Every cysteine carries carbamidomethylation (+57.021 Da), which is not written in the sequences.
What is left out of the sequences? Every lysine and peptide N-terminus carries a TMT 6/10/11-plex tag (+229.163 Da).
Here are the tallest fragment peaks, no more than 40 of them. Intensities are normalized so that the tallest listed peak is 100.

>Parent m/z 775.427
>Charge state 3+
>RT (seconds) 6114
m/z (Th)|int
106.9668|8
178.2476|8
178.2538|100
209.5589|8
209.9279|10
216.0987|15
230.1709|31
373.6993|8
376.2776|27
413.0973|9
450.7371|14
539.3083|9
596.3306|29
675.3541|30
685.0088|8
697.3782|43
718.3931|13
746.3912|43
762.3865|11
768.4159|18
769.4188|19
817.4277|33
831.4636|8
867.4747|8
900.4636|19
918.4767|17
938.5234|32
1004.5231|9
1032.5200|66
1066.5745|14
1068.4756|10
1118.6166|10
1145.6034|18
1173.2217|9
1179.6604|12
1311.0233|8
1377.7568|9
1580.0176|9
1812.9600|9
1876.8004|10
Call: ASETGAATNIIQGLATGM[+31.9898]K
Confidence: 90%
Modified residues: dioxidation on M18; Formula: C92[13C]8H172N24[15N]2O34S; Intensity explained: 64%; Bonds covered: 13 of 18; Protein match: Putative K(+)-stimulated pyrophosphate-energized sodium pump (hppA, B8FXV7); Protein positions: 360-378; Protein's organism: Desulfitobacterium hafniense
Explained peaks: 1032.5200 = b(9); 746.3912 = b(6); 697.3782 = y(4); 817.4277 = b(7); 938.5234 = y(7); 230.1709 = intact tag; 675.3541 = b(5); 596.3306 = y(3); 376.2776 = y(1); 769.4188 = precursor-H2O³⁺; 900.4636 = b(8)-H2O; 768.4159 = y(5); 1145.6034 = b(10); 918.4767 = b(8); 216.0987 = internal-TN; 1066.5745 = y(8); 718.3931 = a(6); 1179.6604 = y(9); 1004.5231 = a(9); 539.3083 = y(2)

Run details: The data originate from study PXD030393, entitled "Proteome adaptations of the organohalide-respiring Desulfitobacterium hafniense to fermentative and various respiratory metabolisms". The sample was obtained from Desulfitobacterium hafniense DCB-2. Conditions of this sample: strain: DCB-2; material: cells; extract: OFF-Gel peptide fraction; fraction: 03. Cleaved with trypsin. The instrument in this experiment was Orbitrap Fusion Lumos; ions were fragmented by HCD.